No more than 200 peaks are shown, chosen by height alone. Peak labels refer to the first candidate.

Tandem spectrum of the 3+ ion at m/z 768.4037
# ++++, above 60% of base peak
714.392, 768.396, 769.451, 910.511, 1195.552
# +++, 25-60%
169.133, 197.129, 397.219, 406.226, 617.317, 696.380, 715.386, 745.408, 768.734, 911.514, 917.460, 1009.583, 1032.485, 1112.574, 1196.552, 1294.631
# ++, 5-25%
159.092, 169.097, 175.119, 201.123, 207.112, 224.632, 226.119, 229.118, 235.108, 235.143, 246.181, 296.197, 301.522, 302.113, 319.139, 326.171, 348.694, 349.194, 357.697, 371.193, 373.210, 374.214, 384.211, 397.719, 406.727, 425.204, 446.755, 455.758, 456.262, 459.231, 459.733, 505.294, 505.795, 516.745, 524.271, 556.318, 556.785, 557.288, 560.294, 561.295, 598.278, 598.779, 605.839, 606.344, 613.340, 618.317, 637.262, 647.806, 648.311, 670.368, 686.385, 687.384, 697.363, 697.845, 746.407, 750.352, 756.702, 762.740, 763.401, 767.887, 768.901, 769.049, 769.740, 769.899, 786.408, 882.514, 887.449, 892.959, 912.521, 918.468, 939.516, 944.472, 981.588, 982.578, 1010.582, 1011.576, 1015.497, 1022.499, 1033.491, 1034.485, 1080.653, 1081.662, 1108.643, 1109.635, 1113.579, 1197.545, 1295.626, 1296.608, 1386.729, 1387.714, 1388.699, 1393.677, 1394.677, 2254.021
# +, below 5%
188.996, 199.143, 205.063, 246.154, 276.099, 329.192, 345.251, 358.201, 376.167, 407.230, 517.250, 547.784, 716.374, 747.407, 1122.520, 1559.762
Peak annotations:
mz,ion
175.119,y1
246.154,y2
374.214,y4
560.294,y5
617.317,y6
745.408,y7
373.210,y7^2+
917.460,y9
459.231,y9^2+
1032.485,y10
516.745,y10^2+
1195.552,y11
598.278,y11^2+
1294.631,y12
647.806,y12^2+
1393.677,y13
556.318,b6
613.340,b7
714.392,b8
357.697,b8^2+
406.226,b9^2+
910.511,b10
455.758,b10^2+
1009.583,b11
505.294,b11^2+
1108.643,b12
1386.729,b14
786.408,y15-H2O^2+
944.472,y19-H2O^2+
696.380,b8-H2O
697.363,b8-NH3
348.694,b8-H2O^2+
397.219,b9-H2O^2+
446.755,b10-H2O^2+
882.514,a10
981.588,a11
1080.653,a12
762.740,precursor-NH3^3+
768.396,precursor^3+
169.133,int. PV-CO
197.129,int. PV
199.143,int. VV
201.123,int. IS
296.197,int. PVV
159.092,immonium W
349.194,b8-H2O^2+ 13C
358.201,b8^2+ 13C
397.719,b9-H2O^2+ 13C
406.727,b9^2+ 13C
407.230,b9^2+ 13C2
456.262,b10^2+ 13C
459.733,y9^2+ 13C
505.795,b11^2+ 13C
517.250,y10^2+ 13C
561.295,y5 13C
598.779,y11^2+ 13C
618.317,y6 13C
648.311,y12^2+ 13C
746.407,y7 13C
747.407,y7 13C2
768.734,precursor^3+ 13C
911.514,b10 13C
912.521,b10 13C2
918.468,y9 13C
1010.582,b11 13C
1033.491,y10 13C
1081.662,a12 13C
1196.552,y11 13C
1295.626,y12 13C
1394.677,y13 13C
Peptide call: RAGISAGTPVVVYDGDKGWGAAR
Posterior probability: 99%
Modifications: none
Monoisotopic mass: 2302.1818 Da
Mass error: +3.2 ppm
Share of listed intensity explained: 68%
Backbone bonds with an ion: 15 of 22
Stretches of unproven order: R1-A6, G15-D16, G20-A21

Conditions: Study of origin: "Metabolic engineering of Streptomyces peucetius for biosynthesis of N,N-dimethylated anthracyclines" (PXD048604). Species: Streptomyces peucetius subsp. caesius. Protease: trypsin. How were the spectra acquired? On Q Exactive HF, using HCD.